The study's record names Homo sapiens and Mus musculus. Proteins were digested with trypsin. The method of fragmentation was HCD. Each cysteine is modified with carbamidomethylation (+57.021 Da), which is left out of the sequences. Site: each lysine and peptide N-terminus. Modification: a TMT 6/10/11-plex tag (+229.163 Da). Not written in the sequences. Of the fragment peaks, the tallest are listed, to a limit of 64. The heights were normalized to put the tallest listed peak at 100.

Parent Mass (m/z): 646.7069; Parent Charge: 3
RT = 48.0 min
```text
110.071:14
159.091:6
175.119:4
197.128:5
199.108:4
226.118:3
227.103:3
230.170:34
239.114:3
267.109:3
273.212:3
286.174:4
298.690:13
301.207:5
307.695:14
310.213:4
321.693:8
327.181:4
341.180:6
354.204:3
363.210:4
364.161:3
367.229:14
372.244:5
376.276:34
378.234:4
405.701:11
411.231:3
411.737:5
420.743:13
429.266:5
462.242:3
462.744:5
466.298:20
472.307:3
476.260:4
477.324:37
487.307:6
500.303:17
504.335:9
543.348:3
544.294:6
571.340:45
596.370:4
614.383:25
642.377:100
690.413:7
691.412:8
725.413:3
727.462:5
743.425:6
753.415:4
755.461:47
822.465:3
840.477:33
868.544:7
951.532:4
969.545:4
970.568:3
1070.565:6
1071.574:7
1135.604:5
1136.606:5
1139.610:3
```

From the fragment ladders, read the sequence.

The precursor at m/z 646.7069, charge 3+, has a neutral mass of 1937.099 Da.

y ladder from the C-terminus, baseline water + proton = 19.018:
y1 376.276: +357.258 = K(+229.16)
y2 477.324: +101.048 = T
y3 614.383: +137.059 = H
y4 743.425: +129.042 = E
y5 840.477: +97.052 = P
y7 1070.565: +230.088 = a gap consistent with E + T
Going from the last y ion to the whole peptide (MH+): 867.54 = a gap, not read here

b ladder as read from the N-terminus, with a proton (1.007) as the base:
b1 301.207: +300.200 = A with the terminal +229.16
b2 372.244: +71.037 = A
b3 429.266: +57.022 = G
b4 500.303: +71.037 = A
b5 571.340: +71.037 = A
b6 642.377: +71.037 = A
b7 755.461: +113.084 = L/I
b8 868.544: +113.083 = L/I

What the steps support is AAGAAALL(230.088 Da)PEHTK; they leave the rest open. Leu and Ile weigh the same, so both are written L.

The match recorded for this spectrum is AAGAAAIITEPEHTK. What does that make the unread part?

- TE: calculated 230.090, observed 230.088
The whole peptide comes to 1937.099 Da, against 1937.099 measured.

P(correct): 99%
Peak labels:
642.377,b(6)
755.461,b(7)
571.340,b(5)
477.324,y(2)
376.276,y(1)
230.170,whole tag
840.477,y(5)
614.383,y(3)
500.303,b(4)
307.695,y(3)++
110.071,Imm-H
420.743,y(5)++
298.690,y(3)-H2O++
868.544,b(8)
1071.574,y(7) isotope
743.425,y(4)
1070.565,y(7)
301.207,b(1)
429.266,b(3)
411.737,y(5)-H2O++
727.462,a(7)
372.244,b(2)
596.370,y(3)-H2O
476.260,y(6)-H2O++
363.210,y(4)-H2O++
199.108,internal-EP-CO
267.109,internal-EH
239.114,internal-HT
822.465,y(5)-H2O
472.307,a(4)
364.161,internal-PEH
227.103,internal-EP
273.212,a(1)
725.413,y(4)-H2O
543.348,a(5)